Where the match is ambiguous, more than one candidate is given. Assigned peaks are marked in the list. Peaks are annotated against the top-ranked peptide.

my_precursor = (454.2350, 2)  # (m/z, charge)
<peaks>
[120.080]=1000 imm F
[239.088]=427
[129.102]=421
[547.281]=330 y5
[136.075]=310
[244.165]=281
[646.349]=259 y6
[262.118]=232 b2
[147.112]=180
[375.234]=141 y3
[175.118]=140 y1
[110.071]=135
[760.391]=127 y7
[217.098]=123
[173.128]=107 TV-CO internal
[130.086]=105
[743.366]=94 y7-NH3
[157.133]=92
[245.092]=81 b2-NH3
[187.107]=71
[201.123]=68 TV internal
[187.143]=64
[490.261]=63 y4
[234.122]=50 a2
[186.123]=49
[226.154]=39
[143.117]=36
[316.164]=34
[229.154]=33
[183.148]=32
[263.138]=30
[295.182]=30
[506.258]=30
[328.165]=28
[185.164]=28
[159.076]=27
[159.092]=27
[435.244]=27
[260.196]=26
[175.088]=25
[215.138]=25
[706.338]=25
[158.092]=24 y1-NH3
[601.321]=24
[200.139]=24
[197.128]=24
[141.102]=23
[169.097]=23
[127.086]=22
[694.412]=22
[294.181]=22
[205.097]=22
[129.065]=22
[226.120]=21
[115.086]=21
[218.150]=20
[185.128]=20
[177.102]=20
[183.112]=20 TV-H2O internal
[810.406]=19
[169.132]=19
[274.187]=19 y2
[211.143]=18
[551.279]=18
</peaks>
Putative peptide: FNVGDTVR
Confidence in the match: confident
Other possibilities: none found
Modified residues: none | Matched intensity: 47% | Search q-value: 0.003

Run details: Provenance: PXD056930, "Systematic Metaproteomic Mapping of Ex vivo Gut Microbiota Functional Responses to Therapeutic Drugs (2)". Recorded for this sample: organism: human gut metagenome; material: feces (ex vivo cultured gut microbiota). For digestion, trypsin was used. Instrument used: Orbitrap Exploris 480. Fragmentation used: HCD.